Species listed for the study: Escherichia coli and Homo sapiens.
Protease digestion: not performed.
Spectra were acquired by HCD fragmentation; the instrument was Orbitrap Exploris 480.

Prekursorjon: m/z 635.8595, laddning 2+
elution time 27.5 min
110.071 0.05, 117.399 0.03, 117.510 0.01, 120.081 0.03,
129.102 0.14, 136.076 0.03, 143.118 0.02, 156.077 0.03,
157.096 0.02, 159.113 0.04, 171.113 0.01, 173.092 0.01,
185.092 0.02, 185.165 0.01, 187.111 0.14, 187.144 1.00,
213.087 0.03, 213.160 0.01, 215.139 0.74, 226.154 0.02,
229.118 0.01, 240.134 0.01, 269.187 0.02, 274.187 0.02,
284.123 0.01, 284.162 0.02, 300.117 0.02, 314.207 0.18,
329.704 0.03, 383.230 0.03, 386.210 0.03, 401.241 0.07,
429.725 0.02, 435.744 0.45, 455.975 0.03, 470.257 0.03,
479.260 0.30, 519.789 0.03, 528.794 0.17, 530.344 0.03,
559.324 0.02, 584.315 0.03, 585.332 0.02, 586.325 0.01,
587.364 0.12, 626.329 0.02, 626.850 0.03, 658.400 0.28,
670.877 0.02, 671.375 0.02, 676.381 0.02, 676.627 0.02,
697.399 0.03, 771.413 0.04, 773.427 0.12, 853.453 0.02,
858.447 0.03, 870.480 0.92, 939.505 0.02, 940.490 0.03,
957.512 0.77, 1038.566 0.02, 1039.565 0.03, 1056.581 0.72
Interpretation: TIVSPDAGGAKRV
ID confidence: 0.99
Other contenders: none found
Modified residues: none | Elemental formula: C54H95N17O18 | Calculated monoisotopic mass: 1269.7041 Da | Bonds covered: 9 of 12 | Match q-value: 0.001
Fragment annotation: 157.10 is int. SP-CO, 185.09 is int. SP, 185.17 is int. IV-CO, 187.14 is a2, 213.09 is int. PD, 213.16 is int. IV, 215.14 is b2, 274.19 is y2, 284.12 is int. PDA, 284.16 is int. VSP, 300.12 is int. SPD, 314.21 is b3, 329.70 is y7++, 383.23 is b4-H2O, 401.24 is b4, 435.74 is y9++, 470.26 is y10-H2O++, 479.26 is y10++, 519.79 is y11-H2O++, 528.79 is y11++, 530.34 is y5, 585.33 is y12++, 587.36 is y6, 626.85 is prec-H2O++, 658.40 is y7, 773.43 is y8, 853.45 is y9-NH3, 870.48 is y9, 939.51 is y10-H2O, 940.49 is y10-NH3, 957.51 is y10, 1038.57 is y11-H2O, 1056.58 is y11